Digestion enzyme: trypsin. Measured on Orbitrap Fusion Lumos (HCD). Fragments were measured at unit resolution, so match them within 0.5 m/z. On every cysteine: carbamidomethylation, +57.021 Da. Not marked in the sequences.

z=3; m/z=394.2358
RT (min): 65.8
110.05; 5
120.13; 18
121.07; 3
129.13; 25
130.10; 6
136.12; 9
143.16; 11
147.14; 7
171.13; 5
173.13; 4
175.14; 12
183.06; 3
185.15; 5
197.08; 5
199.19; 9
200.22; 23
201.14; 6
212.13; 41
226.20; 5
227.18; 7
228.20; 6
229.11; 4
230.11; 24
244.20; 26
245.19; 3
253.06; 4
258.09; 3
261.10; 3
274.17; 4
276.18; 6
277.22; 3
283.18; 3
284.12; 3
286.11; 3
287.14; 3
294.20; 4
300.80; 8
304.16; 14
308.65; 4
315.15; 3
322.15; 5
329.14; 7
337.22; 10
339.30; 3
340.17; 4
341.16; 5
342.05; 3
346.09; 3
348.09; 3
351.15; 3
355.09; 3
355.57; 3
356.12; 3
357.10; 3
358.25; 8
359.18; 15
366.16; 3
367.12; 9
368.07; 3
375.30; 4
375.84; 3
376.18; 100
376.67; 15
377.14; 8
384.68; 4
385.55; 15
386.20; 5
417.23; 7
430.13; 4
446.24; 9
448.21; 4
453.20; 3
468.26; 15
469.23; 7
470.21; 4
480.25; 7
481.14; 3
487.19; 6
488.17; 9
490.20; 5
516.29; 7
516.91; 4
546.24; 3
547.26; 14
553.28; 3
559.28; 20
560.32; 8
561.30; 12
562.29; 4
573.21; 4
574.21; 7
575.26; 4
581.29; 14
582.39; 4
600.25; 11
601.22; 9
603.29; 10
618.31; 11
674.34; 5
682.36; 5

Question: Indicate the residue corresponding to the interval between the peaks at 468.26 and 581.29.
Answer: Subtraction gives 113.03, which matches the residue mass of leucine or isoleucine (L/I) (113.08).

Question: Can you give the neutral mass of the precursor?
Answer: 1179.686 Da, calculated as (m/z − 1.00728) × 3.

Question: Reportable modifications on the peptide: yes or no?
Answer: No modification to report.

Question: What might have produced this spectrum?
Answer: KPEIILQDPK
Estimated confidence: confident, 99%

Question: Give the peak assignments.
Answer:
y2: 244.20
y1-18: 129.13
b4: 468.26
y3: 359.18
b5: 581.29
y5: 600.25
b3-18: 337.22
y1: 147.14
y4: 487.19
b5 M+1: 582.39
b3: 355.09

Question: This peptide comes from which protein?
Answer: Calcium-activated chloride channel regulator 3A-1 (Clca3a1, Q9QX15), residues 527 to 536; it is shared, with other genes numbering 2.